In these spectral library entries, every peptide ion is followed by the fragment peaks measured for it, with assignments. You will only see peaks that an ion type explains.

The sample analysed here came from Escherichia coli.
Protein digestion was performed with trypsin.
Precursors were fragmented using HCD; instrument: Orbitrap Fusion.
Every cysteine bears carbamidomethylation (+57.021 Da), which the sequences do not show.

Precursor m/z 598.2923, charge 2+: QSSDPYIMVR
136.075 42 immonium Y
175.118 41 y1
188.102 19 a2
198.087 16 b2-H2O
199.071 59 b2-NH3
216.097 32 b2
389.717 24 y6 2+
400.146 51 b4-H2O
405.227 42 y3
518.311 25 y4
589.287 37 prec-H2O 2+
589.789 42 prec-H2O 2+ iso1
590.290 50 prec-H2O 2+ iso2
681.373 14 y5
778.427 100 y6
980.480 31 y8
Reliability: 99%

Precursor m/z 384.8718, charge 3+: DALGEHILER
110.071 31 immonium H
143.118 3 int LG-CO
157.133 9 int AL-CO
158.092 3 y1-NH3
159.076 100 a2
171.113 6 int LG
175.119 35 y1
185.128 2 int AL
187.071 27 b2
223.155 9 int HI-CO
249.098 8 int EH-H2O
251.150 7 int HI
267.109 5 int EH
304.161 11 y2
306.119 9 int GEH-H2O
324.130 20 int GEH
334.198 42 y5 2+
389.713 7 y6-H2O 2+
398.718 3 y6 2+
417.245 44 y3
427.229 26 y7 2+
437.214 10 int LGEH
483.771 11 y8 2+
530.329 38 y4
667.388 15 y5
796.427 3 y6
853.450 8 y7
Reliability: 99%

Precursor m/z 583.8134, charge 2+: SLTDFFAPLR
120.081 40 immonium F
173.128 100 a2
175.119 15 y1
183.112 4 b2-H2O
187.144 5 int LT-CO
189.087 4 int TD-CO
197.128 3 int LT-H2O
201.123 50 b2
215.139 6 int LT
217.082 12 int TD
302.171 8 b3
346.139 3 int TDF-H2O
364.150 5 int TDF
368.229 5 y3-NH3
385.255 23 y3
399.187 6 b4-H2O
417.197 5 b4
456.292 32 y4
546.255 4 b5-H2O
574.809 3 prec-H2O 2+
603.360 42 y5
750.428 29 y6
865.453 22 y7
966.501 34 y8
Reliability: 99%

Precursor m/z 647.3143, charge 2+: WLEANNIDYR
136.075 15 immonium Y
159.091 42 immonium W
175.118 22 y1
272.175 100 a2
300.170 33 b2
338.182 65 y2
429.213 10 b3
453.210 15 y3
566.293 6 y4
614.287 23 b5
680.334 7 y5
794.378 20 y6
865.414 34 y7
976.442 7 y8-H2O
994.455 83 y8
1107.539 17 y9
1108.541 18 y9 iso1
Reliability: 99%

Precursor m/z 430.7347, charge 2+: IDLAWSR
158.092 10 y1-NH3
159.091 15 immonium W
175.119 47 y1
201.123 89 a2
229.118 73 b2
245.125 9 y2-NH3
262.151 17 y2
300.155 8 int DLA
342.202 11 b3
448.229 56 y3
519.266 82 y4
632.350 100 y5
747.377 95 y6
Reliability: 99%